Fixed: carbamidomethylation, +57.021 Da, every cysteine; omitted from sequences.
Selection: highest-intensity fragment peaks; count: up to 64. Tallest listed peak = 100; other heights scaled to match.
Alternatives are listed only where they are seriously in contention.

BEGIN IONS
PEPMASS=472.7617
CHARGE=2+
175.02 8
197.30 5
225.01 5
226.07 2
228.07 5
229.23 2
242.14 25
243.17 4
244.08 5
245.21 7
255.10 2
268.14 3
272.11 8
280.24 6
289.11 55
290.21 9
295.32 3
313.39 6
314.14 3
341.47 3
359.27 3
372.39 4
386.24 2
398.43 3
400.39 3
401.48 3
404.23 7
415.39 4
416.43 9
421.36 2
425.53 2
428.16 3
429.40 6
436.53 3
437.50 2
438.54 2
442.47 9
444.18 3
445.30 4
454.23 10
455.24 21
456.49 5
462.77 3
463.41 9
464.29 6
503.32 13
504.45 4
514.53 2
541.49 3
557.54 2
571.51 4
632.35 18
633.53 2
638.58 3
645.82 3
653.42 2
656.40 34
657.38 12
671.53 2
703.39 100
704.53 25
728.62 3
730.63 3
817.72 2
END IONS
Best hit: LKAEVDNR
Estimated confidence: near certain, 99%
Mods: none; Chemical formula: C39H69N13O14; Error: +0.2 ppm; Intensity explained: 64%; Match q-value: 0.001; From protein: ORC ubiquitin ligase 1 (Obi1, Q8K2Y0); Protein's organism: Mus musculus; Order not fixed by the main ion series: none
Labelled peaks: 175.02 is y1, 242.14 is b2, 272.11 is y2-NH3, 289.11 is y2, 295.32 is b3-H2O, 313.39 is b3, 404.23 is y3, 416.43 is y7++, 442.47 is b4, 503.32 is y4, 504.45 is y4 isotope, 541.49 is b5, 632.35 is y5, 633.53 is y5 isotope, 656.40 is b6, 657.38 is b6 isotope, 703.39 is y6, 704.53 is y6 isotope

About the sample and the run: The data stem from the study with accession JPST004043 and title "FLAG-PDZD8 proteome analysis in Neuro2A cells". Sample from Mus musculus. Conditions of this sample: strain: Neuro2A; material: anti-FLAG immunoprecipitate from whole cell extract; extract: anti-FLAG affinity purification, SDS-PAGE. Enzyme: trypsin. MS instrument: LTQ Orbitrap. Fragment masses are of low resolution, good to about 0.5 m/z.